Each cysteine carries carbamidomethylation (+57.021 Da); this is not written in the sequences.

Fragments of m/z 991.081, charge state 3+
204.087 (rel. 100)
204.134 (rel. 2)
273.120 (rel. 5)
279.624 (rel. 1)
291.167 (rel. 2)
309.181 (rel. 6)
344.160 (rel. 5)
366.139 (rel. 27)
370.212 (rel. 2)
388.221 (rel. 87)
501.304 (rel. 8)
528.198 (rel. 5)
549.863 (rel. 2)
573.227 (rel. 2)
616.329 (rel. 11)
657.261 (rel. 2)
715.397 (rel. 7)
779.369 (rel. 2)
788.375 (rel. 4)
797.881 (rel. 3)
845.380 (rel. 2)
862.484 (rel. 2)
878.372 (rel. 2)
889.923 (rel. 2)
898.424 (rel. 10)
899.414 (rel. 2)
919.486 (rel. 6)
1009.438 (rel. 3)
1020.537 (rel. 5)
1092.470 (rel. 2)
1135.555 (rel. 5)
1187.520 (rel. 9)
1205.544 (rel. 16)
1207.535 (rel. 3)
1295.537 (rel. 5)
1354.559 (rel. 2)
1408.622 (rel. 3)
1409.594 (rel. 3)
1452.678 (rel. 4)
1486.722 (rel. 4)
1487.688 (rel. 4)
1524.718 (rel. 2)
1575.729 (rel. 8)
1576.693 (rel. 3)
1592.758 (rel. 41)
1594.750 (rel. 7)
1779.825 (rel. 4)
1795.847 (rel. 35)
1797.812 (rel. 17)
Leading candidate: NSAAN(+1378.48)DTGFVDIPSGK, very likely
PTMs: an N-glycan of composition HexNAc2Hex6 on N5
Formula: C119H191N21O66
Calculated monoisotopic mass: 2970.2235 Da
Explained intensity: 80%
Protein match: Cathepsin La isoform X1 (ctsla, A0A8M2BCJ2)
Location: 255-270
Organism: Danio rerio
Neutral mass: 2970.221 Da
Identified fragments: {"y(2)": 204.13, "y(3)": 291.17, "y(4)": 388.22, "y(5)": 501.30, "y(6)": 616.33, "y(7)": 715.40, "y(9)": 919.49, "y(10)": 1020.54, "y(11)": 1135.56, "b(3)": 273.12, "b(4)": 344.16, "b(6)": 573.23, "b(9)": 878.37, "b(11)": 1092.47, "b(12)": 1205.54, "y(4)-18": 370.21, "b(12)-18": 1187.52, "oxonium HexNAc": 204.09, "oxonium HexHexNAc": 366.14, "oxonium Hex2HexNAc": 528.20, "Y1^2": 898.42, "Y0": 1592.76, "Y1": 1795.85}

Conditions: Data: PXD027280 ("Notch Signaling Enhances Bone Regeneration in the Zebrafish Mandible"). The sample material stems from Danio rerio. Proteins were digested with trypsin. Instrument used: Q Exactive HF. Note that fragments of known charge are reported as if singly charged.